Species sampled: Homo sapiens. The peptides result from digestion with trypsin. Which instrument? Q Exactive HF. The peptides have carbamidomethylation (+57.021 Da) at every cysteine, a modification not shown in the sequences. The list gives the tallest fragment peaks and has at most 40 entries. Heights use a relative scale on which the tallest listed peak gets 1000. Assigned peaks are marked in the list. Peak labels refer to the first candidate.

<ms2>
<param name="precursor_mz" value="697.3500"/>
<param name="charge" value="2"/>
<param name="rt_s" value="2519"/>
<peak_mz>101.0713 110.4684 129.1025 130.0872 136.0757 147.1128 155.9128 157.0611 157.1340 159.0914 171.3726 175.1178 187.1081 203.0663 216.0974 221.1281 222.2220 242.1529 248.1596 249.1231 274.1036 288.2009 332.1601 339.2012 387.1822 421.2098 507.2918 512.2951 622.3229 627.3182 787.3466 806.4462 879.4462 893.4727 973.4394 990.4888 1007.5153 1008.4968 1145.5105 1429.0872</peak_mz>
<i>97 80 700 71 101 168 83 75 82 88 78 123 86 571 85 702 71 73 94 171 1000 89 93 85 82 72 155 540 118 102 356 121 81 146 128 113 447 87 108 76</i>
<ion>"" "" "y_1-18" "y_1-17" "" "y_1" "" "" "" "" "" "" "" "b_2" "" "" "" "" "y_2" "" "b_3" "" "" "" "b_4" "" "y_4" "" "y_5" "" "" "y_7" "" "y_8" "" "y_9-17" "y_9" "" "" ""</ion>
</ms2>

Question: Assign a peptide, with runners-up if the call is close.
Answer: SDALNSAIDKMTK (prob. 90%)

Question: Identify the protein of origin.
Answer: Catenin alpha-1 (CTNNA1, P35221), residues 361 to 373.